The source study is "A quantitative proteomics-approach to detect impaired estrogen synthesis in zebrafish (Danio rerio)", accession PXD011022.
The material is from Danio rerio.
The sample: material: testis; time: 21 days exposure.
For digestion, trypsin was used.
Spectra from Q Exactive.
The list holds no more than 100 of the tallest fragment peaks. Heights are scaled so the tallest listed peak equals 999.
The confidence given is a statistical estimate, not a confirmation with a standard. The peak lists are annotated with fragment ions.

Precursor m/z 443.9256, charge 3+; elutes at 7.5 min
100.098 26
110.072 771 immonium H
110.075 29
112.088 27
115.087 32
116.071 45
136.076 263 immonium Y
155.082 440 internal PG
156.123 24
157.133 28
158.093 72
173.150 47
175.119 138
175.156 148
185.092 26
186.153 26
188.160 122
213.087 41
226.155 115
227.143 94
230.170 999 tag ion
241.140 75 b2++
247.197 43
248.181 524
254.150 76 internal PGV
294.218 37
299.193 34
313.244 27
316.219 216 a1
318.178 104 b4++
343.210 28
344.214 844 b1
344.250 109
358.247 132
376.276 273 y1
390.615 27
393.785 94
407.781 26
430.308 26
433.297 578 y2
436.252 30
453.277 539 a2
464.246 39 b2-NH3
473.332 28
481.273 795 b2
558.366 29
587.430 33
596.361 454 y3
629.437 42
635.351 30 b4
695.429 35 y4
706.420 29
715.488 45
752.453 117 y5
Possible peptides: {"[+229.1629]-NHPGVYGK[+229.1629]": 0.99}
Chemical formula: C55[13C]8H98N14[15N]2O15
Calculated monoisotopic mass: 1328.7607 Da
Precursor mass error: -4.3 ppm
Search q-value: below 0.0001
Protein match: trypsin (prss59.1, F1R894)
Position in protein: 220-227
Organism: Danio rerio
Observed mass: 1328.755 Da
Stretches of unproven order: none